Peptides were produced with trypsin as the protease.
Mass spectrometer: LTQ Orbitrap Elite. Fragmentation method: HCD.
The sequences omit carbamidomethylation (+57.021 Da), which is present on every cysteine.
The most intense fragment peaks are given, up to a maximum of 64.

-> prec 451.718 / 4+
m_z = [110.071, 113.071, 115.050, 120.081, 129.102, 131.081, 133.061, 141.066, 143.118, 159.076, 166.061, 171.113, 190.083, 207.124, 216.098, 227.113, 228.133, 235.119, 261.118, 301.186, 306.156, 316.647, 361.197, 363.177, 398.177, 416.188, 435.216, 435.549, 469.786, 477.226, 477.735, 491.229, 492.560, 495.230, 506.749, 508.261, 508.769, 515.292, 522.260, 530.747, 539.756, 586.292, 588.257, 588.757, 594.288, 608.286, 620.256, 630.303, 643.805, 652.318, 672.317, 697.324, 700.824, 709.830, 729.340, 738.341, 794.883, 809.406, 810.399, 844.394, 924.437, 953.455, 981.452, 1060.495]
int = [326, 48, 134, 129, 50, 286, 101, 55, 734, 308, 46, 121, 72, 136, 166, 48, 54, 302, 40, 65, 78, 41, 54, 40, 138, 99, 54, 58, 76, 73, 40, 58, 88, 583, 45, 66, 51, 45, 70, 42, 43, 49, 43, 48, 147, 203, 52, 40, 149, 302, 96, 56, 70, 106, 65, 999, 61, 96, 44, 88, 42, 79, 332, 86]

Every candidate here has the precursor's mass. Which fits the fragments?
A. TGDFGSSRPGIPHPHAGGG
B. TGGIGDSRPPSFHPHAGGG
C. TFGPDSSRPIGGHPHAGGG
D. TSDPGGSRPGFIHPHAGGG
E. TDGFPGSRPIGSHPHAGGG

Candidate B.

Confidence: confident
Fragment annotation:
110.071 → imm. H
115.050 → y2-18
120.081 → imm. F
131.081 → a2
133.061 → y2
141.066 → b2-18
143.118 → GI-28 internal
159.076 → b2
171.113 → GI internal
190.083 → y3
207.124 → HP-28 internal
216.098 → b3
228.133 → GGI internal
235.119 → HP internal
261.118 → y4
306.156 → PHA internal
316.647 → y7^2
363.177 → PHAG internal
398.177 → y5
416.188 → GDSR internal
435.216 → y13^3
435.549 → y13^3 M+1
492.560 → y15^3
495.230 → y6
530.747 → y11^2
588.257 → b7
643.805 → y13-17^2
652.318 → y13^2
700.824 → y14-18^2
709.830 → y14^2
729.340 → y15-18^2
738.341 → y15^2
794.883 → y16^2
1060.495 → y11